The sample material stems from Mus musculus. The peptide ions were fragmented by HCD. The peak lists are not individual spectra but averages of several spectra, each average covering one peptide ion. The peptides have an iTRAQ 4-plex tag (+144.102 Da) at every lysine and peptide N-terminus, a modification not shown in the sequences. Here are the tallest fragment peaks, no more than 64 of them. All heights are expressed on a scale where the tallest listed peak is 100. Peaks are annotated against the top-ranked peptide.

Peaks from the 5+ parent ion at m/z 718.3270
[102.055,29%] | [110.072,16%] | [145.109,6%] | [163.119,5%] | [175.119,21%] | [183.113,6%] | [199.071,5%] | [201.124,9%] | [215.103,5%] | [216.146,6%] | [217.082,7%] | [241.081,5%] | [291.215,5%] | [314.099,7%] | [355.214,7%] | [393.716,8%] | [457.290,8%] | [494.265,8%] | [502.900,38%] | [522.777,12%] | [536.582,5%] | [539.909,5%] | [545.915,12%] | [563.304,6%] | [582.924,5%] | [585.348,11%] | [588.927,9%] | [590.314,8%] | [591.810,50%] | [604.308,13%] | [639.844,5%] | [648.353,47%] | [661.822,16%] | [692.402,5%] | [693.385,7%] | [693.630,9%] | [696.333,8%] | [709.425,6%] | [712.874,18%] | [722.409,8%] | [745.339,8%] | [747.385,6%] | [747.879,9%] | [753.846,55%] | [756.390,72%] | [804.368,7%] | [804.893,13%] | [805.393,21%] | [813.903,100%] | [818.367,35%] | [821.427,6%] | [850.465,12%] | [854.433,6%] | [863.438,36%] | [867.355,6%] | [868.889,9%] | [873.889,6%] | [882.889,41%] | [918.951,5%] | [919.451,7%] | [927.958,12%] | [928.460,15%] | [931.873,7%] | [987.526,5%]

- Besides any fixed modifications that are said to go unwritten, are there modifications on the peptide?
  Yes, report phosphorylation on S11.

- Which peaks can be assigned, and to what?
  175.12 -> y1; 709.43 -> y5; 355.21 -> y5^2; 563.30 -> y8^2; 591.81 -> y9^2; 648.35 -> y10^2; 712.87 -> y11^2; 756.39 -> y12^2; 813.90 -> y13^2; 863.44 -> y14^2; 927.96 -> y15^2; 216.15 -> b1; 457.29 -> b3; 585.35 -> b4; 722.41 -> b5; 850.47 -> b6; 987.53 -> b7; 494.27 -> b7^2; 522.78 -> b8^2; 604.31 -> b9^2; 661.82 -> b10^2; 867.36 -> b13^2; 931.87 -> b14^2; 692.40 -> y5-NH3; 639.84 -> y10-NH3^2; 747.39 -> y12-H2O^2; 747.88 -> y12-NH3^2; 804.89 -> y13-H2O^2; 805.39 -> y13-NH3^2; 854.43 -> y14-H2O^2; 918.95 -> y15-H2O^2; 919.45 -> y15-NH3^2; 696.33 -> b11-H3PO4^2; 753.85 -> b12-H3PO4^2; 818.37 -> b13-H3PO4^2; 882.89 -> b14-H3PO4^2; 199.07 -> int SE-H2O; 215.10 -> int VD; 217.08 -> int SE; 102.06 -> immonium E; 110.07 -> immonium H; 145.11 -> tag ion; 928.46 -> y15^2 isotope

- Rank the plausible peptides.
  ALQQHQHGYDS(+79.97)DEEVDSELGTWEHQLRR
Est. probability: 0.90
Lower-ranked matches: ALQQHQHGYDSDEEVDS(+79.97)ELGTWEHQLRR (0.05)
Positional isomers that this scan does not fully resolve.

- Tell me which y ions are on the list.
  y1, y5, y8, y9, y10, y11, y12, y13, y14 and y15.

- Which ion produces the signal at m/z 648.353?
  What appears at m/z 648.353 is y10^2, namely the last 10 residues (LGTWEHQLRR), charge 2+.